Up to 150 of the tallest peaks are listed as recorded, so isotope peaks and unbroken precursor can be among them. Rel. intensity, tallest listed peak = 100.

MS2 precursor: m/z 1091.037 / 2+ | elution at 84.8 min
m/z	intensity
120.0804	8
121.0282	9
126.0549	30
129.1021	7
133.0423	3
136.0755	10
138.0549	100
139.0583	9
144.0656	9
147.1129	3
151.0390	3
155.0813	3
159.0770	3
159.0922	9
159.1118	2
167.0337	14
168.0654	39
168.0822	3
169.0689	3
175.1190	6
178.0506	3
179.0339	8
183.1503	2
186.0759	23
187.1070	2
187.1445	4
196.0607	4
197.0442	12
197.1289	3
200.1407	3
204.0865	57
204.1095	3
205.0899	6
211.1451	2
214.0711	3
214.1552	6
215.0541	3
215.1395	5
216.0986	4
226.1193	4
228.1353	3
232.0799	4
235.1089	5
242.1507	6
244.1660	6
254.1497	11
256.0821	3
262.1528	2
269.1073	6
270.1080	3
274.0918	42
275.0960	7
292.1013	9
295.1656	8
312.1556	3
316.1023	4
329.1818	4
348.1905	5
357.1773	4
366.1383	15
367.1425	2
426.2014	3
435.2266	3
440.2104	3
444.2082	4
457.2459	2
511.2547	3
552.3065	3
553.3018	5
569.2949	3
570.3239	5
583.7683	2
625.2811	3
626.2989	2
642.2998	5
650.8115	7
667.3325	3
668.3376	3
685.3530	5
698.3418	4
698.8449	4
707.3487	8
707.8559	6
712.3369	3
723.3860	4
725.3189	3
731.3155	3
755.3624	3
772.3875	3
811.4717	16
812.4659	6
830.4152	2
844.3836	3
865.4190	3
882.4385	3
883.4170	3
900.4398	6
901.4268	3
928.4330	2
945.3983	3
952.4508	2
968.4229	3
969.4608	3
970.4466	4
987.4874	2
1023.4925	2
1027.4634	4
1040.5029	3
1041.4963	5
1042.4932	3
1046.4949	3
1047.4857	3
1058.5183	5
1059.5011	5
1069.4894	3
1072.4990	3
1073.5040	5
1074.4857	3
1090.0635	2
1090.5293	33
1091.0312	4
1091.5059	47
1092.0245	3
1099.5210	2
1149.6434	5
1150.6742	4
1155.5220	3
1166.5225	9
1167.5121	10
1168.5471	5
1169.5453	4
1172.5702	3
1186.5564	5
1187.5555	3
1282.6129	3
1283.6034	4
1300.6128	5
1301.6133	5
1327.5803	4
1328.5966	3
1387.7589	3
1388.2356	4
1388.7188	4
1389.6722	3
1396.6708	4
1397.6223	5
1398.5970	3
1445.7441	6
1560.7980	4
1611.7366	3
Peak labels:
ion	m/z
y2	295.1656
y5	552.3065
y15	1611.7366
b2	242.1507
b3	329.1818
b4	457.2459
b5	570.3239
b6	685.3530
b7	772.3875
b8	900.4398
b9	987.4874
b10	1058.5183
b11	1186.5564
b12	1300.6128
y4-H2O	435.2266
b3-NH3	312.1556
b4-NH3	440.2104
b5-NH3	553.3018
b6-H2O	667.3325
b7-NH3	755.3624
b8-H2O	882.4385
b8-NH3	883.4170
b9-H2O	969.4608
b9-NH3	970.4466
b10-H2O	1040.5029
b10-NH3	1041.4963
b11-H2O	1168.5471
b12-H2O	1282.6129
b12-NH3	1283.6034
b13-NH3	1396.6708
a2	214.1552
p²⁺	1091.0312
Y immonium	136.0755
b10-NH3+i	1042.4932
b11-H2O+i	1169.5453
b11+i	1187.5555
b12+i	1301.6133
Potential peptides:
- QISQLDSQSAQNIESVGTLY [probable, 90%]
Modified residues: none; Formula: C92H149N25O36; Theoretical neutral mass: 2180.0597 Da; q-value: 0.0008; From protein: Fibrinogen C-terminal domain-containing protein (fga, A0A8C4DM08); Residues: 197-216; Organism: Dicentrarchus labrax; Observed mass: 2180.059 Da; Order taken from the database: Q1-I2, I13-S15, V16-T18, L19-Y20

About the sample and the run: Species: Dicentrarchus labrax. Sample conditions: material: blood serum. Digestion was done with trypsin. Acquisition instrument: Orbitrap Exploris 480.